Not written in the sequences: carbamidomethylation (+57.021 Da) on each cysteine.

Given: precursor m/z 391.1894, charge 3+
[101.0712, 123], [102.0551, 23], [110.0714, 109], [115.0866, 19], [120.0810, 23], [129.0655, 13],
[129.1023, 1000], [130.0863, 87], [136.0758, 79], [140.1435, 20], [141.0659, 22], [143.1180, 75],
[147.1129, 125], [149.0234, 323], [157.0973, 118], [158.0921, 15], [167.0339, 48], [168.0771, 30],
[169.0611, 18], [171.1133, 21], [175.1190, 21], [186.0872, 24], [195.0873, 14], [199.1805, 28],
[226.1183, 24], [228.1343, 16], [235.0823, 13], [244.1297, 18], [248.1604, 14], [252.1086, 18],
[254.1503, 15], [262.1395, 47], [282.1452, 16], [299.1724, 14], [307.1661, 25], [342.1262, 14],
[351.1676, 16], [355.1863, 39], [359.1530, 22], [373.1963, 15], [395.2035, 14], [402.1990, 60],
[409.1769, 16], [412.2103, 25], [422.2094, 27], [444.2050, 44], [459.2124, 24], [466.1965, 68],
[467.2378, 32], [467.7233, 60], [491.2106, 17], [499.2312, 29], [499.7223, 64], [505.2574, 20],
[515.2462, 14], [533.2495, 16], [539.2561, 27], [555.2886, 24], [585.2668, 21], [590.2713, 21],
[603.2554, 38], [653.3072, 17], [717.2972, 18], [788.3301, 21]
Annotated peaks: 147.1129 y1+ | 262.1395 y2+ | 409.1769 y3+ | 466.1965 y4+ | 603.2554 y5+ | 717.2972 y6+ | 359.1530 y6++ | 444.2050 y8++ | 157.0973 b2+ | 130.0863 y1-NH3+ | 244.1297 y2-H2O+ | 402.1990 y4-CH4SO+ | 539.2561 y5-CH4SO+ | 499.2312 y9-H2O++ | 499.7223 y9-NH3++ | 129.1023 a2+ | 143.1180 int. GL-CO | 158.0921 int. QG-CO | 171.1133 int. GL | 186.0872 int. QG | 195.0873 int. HG | 228.1343 int. VQ | 252.1086 int. NH | 299.1724 int. QGL | 101.0712 Q immonium | 110.0714 H immonium
Plausible peptides: {"GVQGLNHGM[+15.9949]DK": "very high, 99%"}
Chemical formula: C47H78N16O17S
Cleavages seen: 8 of 10
Protein's organism: Homo sapiens
Observed mass: 1170.546 Da

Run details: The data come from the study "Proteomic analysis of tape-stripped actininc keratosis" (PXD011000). The sample is from Homo sapiens. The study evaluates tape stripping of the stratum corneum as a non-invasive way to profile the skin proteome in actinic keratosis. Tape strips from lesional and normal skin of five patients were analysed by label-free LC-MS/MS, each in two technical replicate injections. Experimental condition: material: skin stratum corneum (tape strip); clinical group: normal skin. Proteolysis was carried out with trypsin. The spectra come from Q Exactive, and fragmentation was by HCD.